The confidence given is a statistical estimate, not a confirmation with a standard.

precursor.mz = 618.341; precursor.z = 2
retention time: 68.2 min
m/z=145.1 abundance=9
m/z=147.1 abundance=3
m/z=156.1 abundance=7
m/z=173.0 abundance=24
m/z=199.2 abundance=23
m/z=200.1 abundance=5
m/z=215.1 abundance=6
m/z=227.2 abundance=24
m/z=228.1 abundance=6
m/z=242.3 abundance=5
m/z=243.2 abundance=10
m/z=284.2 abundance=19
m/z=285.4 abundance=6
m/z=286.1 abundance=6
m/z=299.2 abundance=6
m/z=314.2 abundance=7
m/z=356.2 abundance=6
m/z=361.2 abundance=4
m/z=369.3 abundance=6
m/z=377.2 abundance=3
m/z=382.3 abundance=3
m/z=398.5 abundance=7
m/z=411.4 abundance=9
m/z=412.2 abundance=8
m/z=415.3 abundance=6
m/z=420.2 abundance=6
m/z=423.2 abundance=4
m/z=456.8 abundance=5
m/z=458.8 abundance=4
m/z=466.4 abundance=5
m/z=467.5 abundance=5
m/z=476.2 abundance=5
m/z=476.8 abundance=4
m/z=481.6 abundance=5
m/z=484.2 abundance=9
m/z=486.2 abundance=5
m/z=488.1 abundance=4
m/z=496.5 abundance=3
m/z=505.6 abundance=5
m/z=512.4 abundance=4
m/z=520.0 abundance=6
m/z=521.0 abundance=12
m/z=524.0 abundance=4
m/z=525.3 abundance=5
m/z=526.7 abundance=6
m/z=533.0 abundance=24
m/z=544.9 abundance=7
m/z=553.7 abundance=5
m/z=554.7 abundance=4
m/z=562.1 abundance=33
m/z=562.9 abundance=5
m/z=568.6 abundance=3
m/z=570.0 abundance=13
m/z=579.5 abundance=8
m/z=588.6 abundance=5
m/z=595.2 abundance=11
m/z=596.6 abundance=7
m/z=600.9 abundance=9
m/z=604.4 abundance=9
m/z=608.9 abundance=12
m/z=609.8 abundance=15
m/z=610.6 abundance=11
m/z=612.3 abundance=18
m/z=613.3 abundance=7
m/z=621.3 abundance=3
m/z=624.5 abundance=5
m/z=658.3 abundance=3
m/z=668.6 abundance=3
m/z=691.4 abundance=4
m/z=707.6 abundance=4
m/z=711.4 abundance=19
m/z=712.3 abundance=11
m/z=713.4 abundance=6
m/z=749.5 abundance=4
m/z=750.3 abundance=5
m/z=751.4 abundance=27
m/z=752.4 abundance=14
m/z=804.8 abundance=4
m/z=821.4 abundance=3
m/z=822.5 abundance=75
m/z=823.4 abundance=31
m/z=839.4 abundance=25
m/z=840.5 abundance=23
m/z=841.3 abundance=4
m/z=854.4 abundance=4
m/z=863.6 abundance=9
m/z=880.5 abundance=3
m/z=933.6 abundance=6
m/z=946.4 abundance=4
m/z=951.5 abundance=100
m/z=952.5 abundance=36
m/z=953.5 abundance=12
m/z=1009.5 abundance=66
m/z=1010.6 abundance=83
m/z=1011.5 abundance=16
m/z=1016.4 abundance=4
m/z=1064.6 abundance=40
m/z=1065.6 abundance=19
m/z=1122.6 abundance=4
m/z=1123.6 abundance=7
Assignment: ILGLQVQQAEH
Conf.: confident, 99%
Close rivals: none
Chemical formula: C54H90N16O17 | Theoretical neutral mass: 1234.6670 Da | Explained intensity: 39% | Bond coverage: 10 of 10 | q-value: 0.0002 | From protein: RNA exonuclease 4 (REXO4, Q9GZR2) | Protein positions: 371-381 | Precursor neutral mass: 1234.667 Da
Ion assignments: 156.1 is y1, 356.2 is y3, 484.2 is y4, 612.3 is y5, 711.4 is y6, 839.4 is y7, 952.5 is y8, 1009.5 is y9, 1122.6 is y10, 562.1 is y10++, 227.2 is b2, 284.2 is b3, 525.3 is b5, 624.5 is b6, 880.5 is b8, 951.5 is b9, 595.2 is y5-NH3, 821.4 is y7-H2O, 411.4 is y7-H2O++, 863.6 is b8-NH3, 933.6 is b9-H2O, 199.2 is a2, 369.3 is a4, 613.3 is y5 isotope, 712.3 is y6 isotope, 953.5 is y8 isotope

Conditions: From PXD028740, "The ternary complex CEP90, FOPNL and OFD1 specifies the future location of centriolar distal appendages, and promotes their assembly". Species: Homo sapiens. Proteins were digested with trypsin. Instrument: Orbitrap Fusion (fragmentation by CID). MS2 resolution: low (0.5 m/z tolerance).